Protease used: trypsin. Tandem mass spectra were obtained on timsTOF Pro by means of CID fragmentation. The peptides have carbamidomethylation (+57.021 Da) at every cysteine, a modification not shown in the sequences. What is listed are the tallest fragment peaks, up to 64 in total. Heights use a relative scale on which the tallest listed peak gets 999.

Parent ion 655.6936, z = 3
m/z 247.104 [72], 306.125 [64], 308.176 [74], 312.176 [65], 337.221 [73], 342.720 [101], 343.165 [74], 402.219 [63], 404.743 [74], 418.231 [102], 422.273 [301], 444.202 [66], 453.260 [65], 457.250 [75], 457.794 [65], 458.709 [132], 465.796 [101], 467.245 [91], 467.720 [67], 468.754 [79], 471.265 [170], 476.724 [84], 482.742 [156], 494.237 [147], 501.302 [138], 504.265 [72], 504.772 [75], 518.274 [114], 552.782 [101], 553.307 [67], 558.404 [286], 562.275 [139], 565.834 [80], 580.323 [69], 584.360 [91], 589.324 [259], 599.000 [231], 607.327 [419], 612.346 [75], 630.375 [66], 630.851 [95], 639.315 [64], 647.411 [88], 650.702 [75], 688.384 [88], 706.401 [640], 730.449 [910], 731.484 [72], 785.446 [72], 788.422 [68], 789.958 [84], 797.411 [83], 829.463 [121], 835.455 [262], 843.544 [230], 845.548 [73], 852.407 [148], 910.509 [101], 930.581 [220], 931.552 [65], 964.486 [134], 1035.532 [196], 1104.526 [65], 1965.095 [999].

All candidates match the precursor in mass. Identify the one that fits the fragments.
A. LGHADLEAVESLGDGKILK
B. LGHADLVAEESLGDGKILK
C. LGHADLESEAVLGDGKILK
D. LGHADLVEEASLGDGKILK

D. For the b and y ions, the match counts are 9 for A, 10 for B, 10 for C and 14 for D.

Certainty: 99%
Assignments:
* 1965.095 = precursor
* 730.449 = y7
* 706.401 = b7
* 607.327 = b6
* 422.273 = y8++
* 558.404 = y5
* 835.455 = b8
* 589.324 = b6-H2O
* 599.000 = y17+++
* 843.544 = y8
* 930.581 = y9
* 1035.532 = b10
* 482.742 = b9++
* 494.237 = b5
* 501.302 = y10++
* 964.486 = b9
* 829.463 = y16++
* 518.274 = b10++
* 418.231 = b8++
* 465.796 = y9++
* 552.782 = b11-H2O++
* 688.384 = b7-H2O
* 565.834 = y11++
* 308.176 = b3
* 343.165 = int(LGDG)
* 337.221 = y6++
* 785.446 = y15-NH3++
* 1104.526 = b11-H2O